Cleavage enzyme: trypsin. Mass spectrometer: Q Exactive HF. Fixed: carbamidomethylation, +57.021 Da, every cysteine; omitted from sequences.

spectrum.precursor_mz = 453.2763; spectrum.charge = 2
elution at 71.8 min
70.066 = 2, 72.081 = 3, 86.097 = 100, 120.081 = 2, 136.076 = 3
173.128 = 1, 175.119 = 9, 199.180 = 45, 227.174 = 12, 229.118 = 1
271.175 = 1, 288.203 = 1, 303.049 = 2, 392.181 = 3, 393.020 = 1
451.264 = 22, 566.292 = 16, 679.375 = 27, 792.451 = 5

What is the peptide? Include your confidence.
1. LLIDYLR (99%)

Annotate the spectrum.
imm(L/I) 86.097
a2 199.180
y5 679.375
y3 451.264
y4 566.292
b2 227.174
y1 175.119
y6 792.451
int IDY 392.181
imm(Y) 136.076
y2-NH3 271.175
int ID 229.118
y2 288.203

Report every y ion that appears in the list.
y1, y2, y3, y4, y5 and y6.

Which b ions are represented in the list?
b2.

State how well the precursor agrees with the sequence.
A theoretical m/z of 453.2764 puts the error at -0.2 ppm.